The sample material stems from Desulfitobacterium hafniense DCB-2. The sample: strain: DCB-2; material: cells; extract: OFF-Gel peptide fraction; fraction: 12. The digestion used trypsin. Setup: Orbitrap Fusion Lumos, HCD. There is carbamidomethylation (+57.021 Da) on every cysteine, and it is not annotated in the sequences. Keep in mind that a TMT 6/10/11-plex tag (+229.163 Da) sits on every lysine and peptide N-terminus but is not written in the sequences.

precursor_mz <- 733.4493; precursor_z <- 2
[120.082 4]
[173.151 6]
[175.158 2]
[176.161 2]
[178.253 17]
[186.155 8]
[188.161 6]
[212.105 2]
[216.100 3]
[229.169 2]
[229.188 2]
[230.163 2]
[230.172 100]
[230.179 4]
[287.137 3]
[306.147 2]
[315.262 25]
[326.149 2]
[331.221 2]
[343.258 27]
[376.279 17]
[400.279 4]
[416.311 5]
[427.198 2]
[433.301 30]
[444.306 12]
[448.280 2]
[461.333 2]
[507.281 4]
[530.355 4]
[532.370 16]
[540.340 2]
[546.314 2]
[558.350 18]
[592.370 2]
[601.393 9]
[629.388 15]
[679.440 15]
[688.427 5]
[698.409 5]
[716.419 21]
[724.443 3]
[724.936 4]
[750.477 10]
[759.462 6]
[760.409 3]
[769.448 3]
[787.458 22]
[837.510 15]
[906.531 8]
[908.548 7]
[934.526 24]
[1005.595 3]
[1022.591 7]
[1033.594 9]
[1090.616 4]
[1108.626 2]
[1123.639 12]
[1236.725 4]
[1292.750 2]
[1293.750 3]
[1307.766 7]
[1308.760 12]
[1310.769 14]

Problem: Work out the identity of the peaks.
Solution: 376.28 [y1 +K], 433.30 [y2 +G], 532.37 [y3 +V], 679.44 [y4 +F], 750.48 [y5 +A], 837.51 [y6 +S], 908.55 [y7 +A], 1022.59 [y8 +N], 1123.64 [y9 +T], 343.26 [b1 +L], 444.31 [b2 +T], 558.35 [b3 +N], 629.39 [b4 +A], 716.42 [b5 +S], 787.46 [b6 +A], 934.53 [b7 +F], 1033.59 [b8 +V], 1090.62 [b9 +G], 540.34 [b3-H2O], 698.41 [b5-H2O], 769.45 [b6-H2O], 315.26 [a1], 416.31 [a2], 530.36 [a3], 601.39 [a4], 688.43 [a5], 759.46 [a6], 906.53 [a7], 1005.60 [a8], 724.44 [precursor-H2O 2+], 724.94 [precursor-NH3 2+], 216.10 [int. TN], 287.14 [int. TNA], 306.15 [int. SAF], 120.08 [imm F], 230.17 [intact tag]

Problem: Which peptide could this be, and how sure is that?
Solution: LTNASAFVGK
Estimated confidence: 0.99

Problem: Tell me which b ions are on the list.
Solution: b1, b2, b3, b4, b5, b6, b7, b8 and b9.

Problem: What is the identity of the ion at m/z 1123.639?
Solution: The signal at m/z 1123.639 is annotated y9: the last 9 residues (TNASAFVGK), charge 1+.

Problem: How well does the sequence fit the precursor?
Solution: The calculated m/z is 733.4426, so the error is +9.2 ppm.

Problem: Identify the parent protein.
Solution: DegV family protein (Dhaf_2314, B8FTB1), residues 178 to 187.